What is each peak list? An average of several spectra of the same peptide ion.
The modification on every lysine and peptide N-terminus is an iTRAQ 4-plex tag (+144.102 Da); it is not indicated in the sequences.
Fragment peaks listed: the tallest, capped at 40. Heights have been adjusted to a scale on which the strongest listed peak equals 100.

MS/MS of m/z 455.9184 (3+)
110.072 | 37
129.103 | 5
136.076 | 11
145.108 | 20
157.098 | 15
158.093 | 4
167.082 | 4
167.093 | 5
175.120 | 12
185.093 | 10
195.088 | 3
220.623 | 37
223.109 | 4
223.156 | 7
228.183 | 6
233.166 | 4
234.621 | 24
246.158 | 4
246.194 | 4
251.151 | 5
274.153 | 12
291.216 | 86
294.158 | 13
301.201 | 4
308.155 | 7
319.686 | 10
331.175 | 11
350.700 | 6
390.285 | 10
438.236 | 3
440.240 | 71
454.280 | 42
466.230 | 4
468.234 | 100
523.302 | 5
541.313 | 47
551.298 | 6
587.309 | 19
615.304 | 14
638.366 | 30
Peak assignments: 291.216 [y1] | 454.280 [y2] | 541.313 [y3] | 638.366 [y4] | 319.686 [y4^2+] | 274.153 [b1] | 331.175 [b2] | 468.234 [b3] | 234.621 [b3^2+] | 615.304 [b4] | 308.155 [b4^2+] | 523.302 [y3-18] | 246.158 [a1] | 440.240 [a3] | 587.309 [a4] | 157.098 [internal PS-28] | 167.082 [internal PS-18] | 167.093 [internal GH-28] | 185.093 [internal PS] | 195.088 [internal GH] | 110.072 [immonium H] | 136.076 [immonium Y] | 145.108 [tag ion]
Peptide call: EGHFIPSYK [secure]
Modified residues: only the fixed ones; Theoretical neutral mass: 1364.7332 Da; Intensity explained: 81%; Bonds covered: 8 of 8

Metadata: The sample derives from Plasmodium falciparum. MS/MS fragmentation: HCD.